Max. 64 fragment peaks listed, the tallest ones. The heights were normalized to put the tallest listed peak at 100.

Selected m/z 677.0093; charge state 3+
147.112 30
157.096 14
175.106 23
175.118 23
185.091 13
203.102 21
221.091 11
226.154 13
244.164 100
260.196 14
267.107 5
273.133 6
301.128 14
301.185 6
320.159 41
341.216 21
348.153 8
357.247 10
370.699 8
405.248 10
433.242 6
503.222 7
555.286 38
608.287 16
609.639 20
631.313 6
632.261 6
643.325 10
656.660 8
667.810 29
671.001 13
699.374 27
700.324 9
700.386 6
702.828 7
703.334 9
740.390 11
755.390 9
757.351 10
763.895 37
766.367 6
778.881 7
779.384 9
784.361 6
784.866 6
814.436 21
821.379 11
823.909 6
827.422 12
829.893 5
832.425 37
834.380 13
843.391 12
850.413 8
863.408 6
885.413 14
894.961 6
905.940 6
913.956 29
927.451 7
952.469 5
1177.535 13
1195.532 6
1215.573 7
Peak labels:
555.286	y14^3+
763.895	y13^2+
832.425	y14^2+
147.112	y1
913.956	y15^2+
699.374	y12^2+
175.106	a2
203.102	b2
814.436	y7
609.639	y15^3+
608.287	b10^2+
301.128	internal YH
260.196	y2
885.413	b15^2+
185.091	b2-18
671.001	precursor-18^3+
821.379	b14^2+
643.325	y16^3+
757.351	b13^2+
700.324	b12^2+
348.153	b3-18
503.222	b4
1215.573	b10
823.909	y14-17^2+
632.261	b5
784.361	b7-18
273.133	internal YH-28
267.107	internal HE
Leading candidate: TTYHEGLRQEPSNQQLK 0.99
Elemental formula: C86H137N27O30
Calculated mass: 2028.0025 Da
Mass error: +1.8 ppm
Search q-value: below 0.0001
Protein match: Stress-induced-phosphoprotein 1 (STIP1, A0A671U2K8)
Residues: 121-137
Precursor neutral mass: 2028.006 Da
Stretches of unproven order: G6-E10, P11-S12

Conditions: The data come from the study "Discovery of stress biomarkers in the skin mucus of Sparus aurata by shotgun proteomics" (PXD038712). Sample source (organism): Sparus aurata. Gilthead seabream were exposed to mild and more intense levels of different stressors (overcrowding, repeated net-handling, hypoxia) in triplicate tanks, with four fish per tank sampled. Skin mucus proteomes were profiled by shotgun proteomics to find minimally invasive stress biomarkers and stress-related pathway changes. Sample conditions: material: skin mucus; treatment: hypoxia. The digest was prepared with trypsin. Spectra were acquired on Q Exactive.